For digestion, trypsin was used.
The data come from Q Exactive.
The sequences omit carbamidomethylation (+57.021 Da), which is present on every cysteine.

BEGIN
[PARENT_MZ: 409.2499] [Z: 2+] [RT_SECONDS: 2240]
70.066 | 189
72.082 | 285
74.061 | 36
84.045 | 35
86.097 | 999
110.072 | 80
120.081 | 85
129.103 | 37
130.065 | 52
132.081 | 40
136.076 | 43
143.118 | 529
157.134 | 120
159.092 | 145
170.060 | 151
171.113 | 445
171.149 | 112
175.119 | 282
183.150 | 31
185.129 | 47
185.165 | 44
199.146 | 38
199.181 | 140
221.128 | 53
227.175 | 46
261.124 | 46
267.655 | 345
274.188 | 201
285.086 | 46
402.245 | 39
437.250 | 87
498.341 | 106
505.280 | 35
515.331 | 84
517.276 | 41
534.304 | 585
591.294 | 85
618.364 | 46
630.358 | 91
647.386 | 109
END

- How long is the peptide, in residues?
  Length: 7 residues.

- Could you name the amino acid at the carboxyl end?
  Arginine (R).

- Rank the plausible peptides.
  AVLPYVR
Match confidence: very high, 99%

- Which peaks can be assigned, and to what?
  {"70.07": "imm. P", "72.08": "imm. V", "86.10": "imm. L/I", "136.08": "imm. Y", "143.12": "a(2)", "171.11": "b(2)", "175.12": "y(1)", "261.12": "int(PY)", "267.66": "y(4)++", "274.19": "y(2)", "437.25": "y(3)", "517.28": "y(4)-NH3", "534.30": "y(4)", "630.36": "y(5)-NH3", "647.39": "y(5)"}